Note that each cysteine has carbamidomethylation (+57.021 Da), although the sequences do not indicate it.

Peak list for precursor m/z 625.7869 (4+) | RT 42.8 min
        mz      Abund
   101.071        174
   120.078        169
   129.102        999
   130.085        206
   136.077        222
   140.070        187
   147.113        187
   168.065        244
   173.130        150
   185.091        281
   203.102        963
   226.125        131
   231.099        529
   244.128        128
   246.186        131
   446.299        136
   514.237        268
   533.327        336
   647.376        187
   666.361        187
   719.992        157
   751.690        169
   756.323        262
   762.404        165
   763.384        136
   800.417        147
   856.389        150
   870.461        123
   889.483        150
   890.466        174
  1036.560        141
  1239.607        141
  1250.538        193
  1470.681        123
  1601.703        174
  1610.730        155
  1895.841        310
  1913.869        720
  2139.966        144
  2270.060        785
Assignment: TEIDKPSQMQVTDVQDNSISVK and a calcium ion in place of two protons (+37.947 Da), position not fixed by the fragments, probability 90%
Ions assigned:
129.10  y1-H2O
203.10  a2
2270.06  y20
1913.87  y17
231.10  b2
533.33  y5
1895.84  y17-H2O
756.32  b13++
130.09  y1-NH3
147.11  y1
647.38  y6
1601.70  y14
101.07  Q immonium
890.47  y8
762.40  y7
1610.73  b14
856.39  y15-H2O++
2139.97  y19-NH3
1239.61  b11-H2O
446.30  y4
246.19  y2
244.13  int. DK
1470.68  y13

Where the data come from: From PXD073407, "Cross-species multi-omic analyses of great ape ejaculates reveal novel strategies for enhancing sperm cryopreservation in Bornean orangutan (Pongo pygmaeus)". Species in the dataset: Pan troglodytes and Pongo pygmaeus. The proteins underwent trypsin digestion. Data acquired on Orbitrap Fusion.